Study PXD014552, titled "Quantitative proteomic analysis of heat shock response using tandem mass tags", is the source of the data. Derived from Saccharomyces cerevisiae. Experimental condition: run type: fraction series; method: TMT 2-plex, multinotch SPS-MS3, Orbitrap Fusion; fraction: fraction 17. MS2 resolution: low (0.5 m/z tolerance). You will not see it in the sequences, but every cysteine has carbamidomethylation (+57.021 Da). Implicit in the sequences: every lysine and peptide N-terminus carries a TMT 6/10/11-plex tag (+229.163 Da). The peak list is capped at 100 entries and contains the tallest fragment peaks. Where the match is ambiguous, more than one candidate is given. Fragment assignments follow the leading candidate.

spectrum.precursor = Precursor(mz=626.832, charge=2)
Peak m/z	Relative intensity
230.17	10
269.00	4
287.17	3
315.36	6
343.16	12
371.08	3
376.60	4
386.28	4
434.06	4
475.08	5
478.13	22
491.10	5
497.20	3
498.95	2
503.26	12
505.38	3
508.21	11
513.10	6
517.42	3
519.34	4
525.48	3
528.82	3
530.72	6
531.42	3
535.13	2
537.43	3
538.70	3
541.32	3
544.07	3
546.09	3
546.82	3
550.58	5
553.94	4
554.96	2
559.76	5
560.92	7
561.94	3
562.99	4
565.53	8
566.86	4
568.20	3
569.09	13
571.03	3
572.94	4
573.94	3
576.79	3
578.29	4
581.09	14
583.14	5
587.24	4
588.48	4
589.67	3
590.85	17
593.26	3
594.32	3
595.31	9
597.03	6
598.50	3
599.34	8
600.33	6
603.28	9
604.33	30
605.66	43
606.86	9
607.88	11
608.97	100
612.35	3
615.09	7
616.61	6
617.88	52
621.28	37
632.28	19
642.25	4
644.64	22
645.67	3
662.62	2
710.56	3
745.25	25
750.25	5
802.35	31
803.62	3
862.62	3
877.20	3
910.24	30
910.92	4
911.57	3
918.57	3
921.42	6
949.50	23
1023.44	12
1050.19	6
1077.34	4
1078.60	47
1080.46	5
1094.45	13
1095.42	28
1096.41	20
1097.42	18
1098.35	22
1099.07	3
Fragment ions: 508.21 -> y4, 621.28 -> y5 +L, 750.25 -> y6 +E, 910.24 -> y7 +C, 343.16 -> b1 +L, 503.26 -> b2 +C, 632.28 -> b3 +E, 745.25 -> b4 +L, 802.35 -> b5 +G, 949.50 -> b6 +F, 1078.60 -> b7 +E, 603.28 -> y5-H2O, 604.33 -> a3, 617.88 -> precursor-H2O^2
Interpretation: LCELGFER
Probability: 0.99
Elemental formula: C52[13C]4H90N13[15N]O16S
Stretches of unproven order: none